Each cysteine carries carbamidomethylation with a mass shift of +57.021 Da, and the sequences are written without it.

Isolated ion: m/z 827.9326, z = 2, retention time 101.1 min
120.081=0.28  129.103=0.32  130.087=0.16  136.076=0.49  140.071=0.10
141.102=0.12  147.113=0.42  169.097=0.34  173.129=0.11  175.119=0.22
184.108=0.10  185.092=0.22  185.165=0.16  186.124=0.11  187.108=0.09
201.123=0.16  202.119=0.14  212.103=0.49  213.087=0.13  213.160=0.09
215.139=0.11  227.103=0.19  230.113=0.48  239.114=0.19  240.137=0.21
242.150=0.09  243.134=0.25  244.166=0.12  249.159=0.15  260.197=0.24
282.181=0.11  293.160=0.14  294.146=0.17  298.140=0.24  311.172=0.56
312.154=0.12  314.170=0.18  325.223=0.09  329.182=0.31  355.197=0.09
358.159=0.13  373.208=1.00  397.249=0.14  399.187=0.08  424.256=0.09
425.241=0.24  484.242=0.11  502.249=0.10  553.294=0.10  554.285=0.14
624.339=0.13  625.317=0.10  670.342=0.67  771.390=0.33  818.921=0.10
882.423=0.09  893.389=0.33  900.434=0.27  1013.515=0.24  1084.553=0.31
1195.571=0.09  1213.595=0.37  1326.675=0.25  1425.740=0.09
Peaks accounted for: 147.11 = y1; 373.21 = y3; 502.25 = y4; 670.34 = y6; 771.39 = y7; 900.43 = y8; 1013.52 = y9; 1084.55 = y10; 1213.60 = y11; 1326.68 = y12; 1425.74 = y13; 230.11 = b2; 329.18 = b3; 129.10 = y1-H2O; 130.09 = y1-NH3; 355.20 = y3-H2O; 484.24 = y4-H2O; 882.42 = y8-H2O; 212.10 = b2-H2O; 213.09 = b2-NH3; 311.17 = b3-H2O; 312.15 = b3-NH3; 424.26 = b4-H2O; 425.24 = b4-NH3; 553.29 = b5-H2O; 554.29 = b5-NH3; 624.34 = b6-H2O; 625.32 = b6-NH3; 202.12 = a2; 818.92 = prec-H2O²⁺; 141.10 = internal PA-CO; 169.10 = internal PA; 173.13 = internal TV-CO; 185.17 = internal VI-CO; 201.12 = internal TV; 213.16 = internal VI; 215.14 = internal IE-CO; 227.10 = internal EP; 243.13 = internal IE; 298.14 = internal PAE; 314.17 = internal IEA; 399.19 = internal ETPA
Likeliest peptide: QTVIEAIETPAEPEK
Certainty: very high
Formula: C72H119N17O27
Calculated mass: 1653.8461 Da
Precursor error: +2.7 ppm
Share of listed intensity explained: 72%
Bonds covered: 11 of 14
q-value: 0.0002
From protein: Moesin/ezrin/radixin homolog 1 (frm-1, G5EEG8)
Taxon: Caenorhabditis elegans

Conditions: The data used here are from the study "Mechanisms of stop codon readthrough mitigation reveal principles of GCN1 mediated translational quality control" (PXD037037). The study's record names Caenorhabditis elegans and Homo sapiens. Enzymatic digestion was performed using trypsin. The fragmentation method was HCD, and the measurements were made on Q Exactive HF.